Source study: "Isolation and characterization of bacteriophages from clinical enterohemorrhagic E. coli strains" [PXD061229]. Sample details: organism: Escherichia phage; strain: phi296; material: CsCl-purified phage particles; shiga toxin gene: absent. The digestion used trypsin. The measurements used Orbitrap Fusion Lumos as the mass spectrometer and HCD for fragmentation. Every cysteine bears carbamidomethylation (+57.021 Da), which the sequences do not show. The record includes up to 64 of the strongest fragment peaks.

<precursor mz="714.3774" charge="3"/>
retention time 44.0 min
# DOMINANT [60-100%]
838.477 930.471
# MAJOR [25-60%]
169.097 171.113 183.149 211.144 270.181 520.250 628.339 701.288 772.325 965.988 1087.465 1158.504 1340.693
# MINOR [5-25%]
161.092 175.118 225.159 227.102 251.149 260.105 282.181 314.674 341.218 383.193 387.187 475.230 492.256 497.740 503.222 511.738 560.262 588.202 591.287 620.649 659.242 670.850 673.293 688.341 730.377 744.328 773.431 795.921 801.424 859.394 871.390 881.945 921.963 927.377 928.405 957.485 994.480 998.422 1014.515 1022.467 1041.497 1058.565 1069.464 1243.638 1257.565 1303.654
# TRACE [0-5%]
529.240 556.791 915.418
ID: LPAPGDIHPGQGYPLPGEVAR
Certainty: 0.99
Competing matches: none found
Elemental formula: C97H149N27O28; Calculated mass: 2140.1065 Da; Precursor mass error: +1.8 ppm
Ion assignments: 930.471 [y18++], 838.477 [y8], 628.339 [y6], 171.113 [int(VA)], 1340.693 [y13], 965.988 [y19++], 211.144 [b2], 183.149 [a2], 169.097 [int(PA)], 520.250 [int(PGDIH)], 670.850 [y13++], 1014.515 [y20++], 1058.565 [y10], 282.181 [b3], 314.674 [y6++], 801.424 [b8], 957.485 [y19-NH3++], 795.921 [y15++], 620.649 [y18+++], 921.963 [y18-NH3++], 1243.638 [y12], 383.193 [int(PGDI)], 881.945 [y17++], 503.222 [int(PGQGY)], 730.377 [y14-H2O++], 773.431 [a8], 251.149 [int(IH)], 175.118 [y1]